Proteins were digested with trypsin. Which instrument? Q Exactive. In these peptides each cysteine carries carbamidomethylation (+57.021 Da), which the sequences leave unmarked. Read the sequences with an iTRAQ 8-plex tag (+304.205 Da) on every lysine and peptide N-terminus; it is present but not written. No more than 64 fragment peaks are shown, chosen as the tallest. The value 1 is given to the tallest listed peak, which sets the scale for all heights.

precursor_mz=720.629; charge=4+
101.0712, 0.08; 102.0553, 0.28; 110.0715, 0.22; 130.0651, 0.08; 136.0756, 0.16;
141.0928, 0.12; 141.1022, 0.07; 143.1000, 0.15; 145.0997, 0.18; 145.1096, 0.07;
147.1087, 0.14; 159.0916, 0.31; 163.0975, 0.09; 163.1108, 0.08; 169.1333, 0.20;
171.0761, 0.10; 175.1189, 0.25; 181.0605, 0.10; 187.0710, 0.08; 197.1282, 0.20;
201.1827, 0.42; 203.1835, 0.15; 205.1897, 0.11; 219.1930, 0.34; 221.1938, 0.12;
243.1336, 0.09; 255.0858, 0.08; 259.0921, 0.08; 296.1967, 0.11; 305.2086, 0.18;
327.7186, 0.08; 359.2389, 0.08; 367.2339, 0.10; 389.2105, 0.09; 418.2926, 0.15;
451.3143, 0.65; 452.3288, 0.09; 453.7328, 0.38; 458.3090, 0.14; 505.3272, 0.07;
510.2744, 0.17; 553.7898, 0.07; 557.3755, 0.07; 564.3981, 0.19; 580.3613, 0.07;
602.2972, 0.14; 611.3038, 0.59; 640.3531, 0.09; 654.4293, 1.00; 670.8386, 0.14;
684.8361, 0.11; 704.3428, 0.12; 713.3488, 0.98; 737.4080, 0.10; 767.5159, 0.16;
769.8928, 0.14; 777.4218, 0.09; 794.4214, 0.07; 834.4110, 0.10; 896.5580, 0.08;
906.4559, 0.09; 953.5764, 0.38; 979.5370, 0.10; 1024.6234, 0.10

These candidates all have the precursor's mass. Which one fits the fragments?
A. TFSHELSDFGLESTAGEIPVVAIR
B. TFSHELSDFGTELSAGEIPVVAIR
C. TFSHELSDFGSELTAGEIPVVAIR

A, namely TFSHELSDFGLESTAGEIPVVAIR. In terms of matched b and y ions, the counts are 22 for A, 20 for B and 20 for C.

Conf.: almost certain
Peaks accounted for: 175.12 = y1; 359.24 = y3; 458.31 = y4; 557.38 = y5; 654.43 = y6; 327.72 = y6(2+); 767.52 = y7; 896.56 = y8; 953.58 = y9; 1024.62 = y10; 640.35 = b3; 777.42 = b4; 389.21 = b4(2+); 906.46 = b5; 453.73 = b5(2+); 510.27 = b6(2+); 553.79 = b7(2+); 611.30 = b8(2+); 684.84 = b9(2+); 713.35 = b10(2+); 769.89 = b11(2+); 834.41 = b12(2+); 602.30 = b8-H2O(2+); 704.34 = b10-H2O(2+); 169.13 = int. PV-CO; 187.07 = int. GE; 197.13 = int. PV; 243.13 = int. EL; 296.20 = int. PVV; 367.23 = int. PVVA; 102.06 = imm E; 110.07 = imm H